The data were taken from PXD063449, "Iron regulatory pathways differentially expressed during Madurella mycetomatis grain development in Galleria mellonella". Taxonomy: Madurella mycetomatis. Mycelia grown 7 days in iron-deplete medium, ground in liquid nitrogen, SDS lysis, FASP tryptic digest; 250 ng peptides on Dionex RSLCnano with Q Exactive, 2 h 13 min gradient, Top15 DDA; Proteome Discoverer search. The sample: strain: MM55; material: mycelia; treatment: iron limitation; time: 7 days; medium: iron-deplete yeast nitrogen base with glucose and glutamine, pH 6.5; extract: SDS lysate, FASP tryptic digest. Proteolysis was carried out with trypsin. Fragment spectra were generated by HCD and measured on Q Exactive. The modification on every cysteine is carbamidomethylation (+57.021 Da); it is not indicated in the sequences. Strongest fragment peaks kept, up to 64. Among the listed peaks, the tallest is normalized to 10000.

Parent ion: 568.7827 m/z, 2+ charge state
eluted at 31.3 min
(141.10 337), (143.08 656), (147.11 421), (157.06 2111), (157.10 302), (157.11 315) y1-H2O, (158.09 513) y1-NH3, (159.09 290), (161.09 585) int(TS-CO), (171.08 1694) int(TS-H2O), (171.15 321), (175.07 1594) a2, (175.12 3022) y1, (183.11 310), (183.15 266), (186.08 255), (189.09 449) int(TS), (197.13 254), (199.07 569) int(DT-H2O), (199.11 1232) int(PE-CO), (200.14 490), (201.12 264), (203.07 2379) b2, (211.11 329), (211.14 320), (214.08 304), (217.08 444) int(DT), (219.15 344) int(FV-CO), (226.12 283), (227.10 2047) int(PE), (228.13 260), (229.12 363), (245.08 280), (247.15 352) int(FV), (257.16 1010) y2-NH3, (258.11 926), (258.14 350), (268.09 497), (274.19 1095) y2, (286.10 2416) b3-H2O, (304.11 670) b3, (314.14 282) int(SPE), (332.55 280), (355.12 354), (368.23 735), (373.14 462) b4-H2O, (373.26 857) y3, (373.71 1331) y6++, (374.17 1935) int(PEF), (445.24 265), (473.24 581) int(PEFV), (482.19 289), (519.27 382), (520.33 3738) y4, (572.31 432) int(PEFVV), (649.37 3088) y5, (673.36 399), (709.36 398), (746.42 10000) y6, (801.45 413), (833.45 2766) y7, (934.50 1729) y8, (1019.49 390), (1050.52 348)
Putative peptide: SDTSPEFVVR
Confidence: high, 99%
Modified residues: none
Chemical formula: C49H77N13O18
Precursor mass error: -0.1 ppm
Intensity explained: 77%
Backbone bonds with an ion: 8 of 9
Taxon: Madurella mycetomatis
Cleavage: one end was not made by the enzyme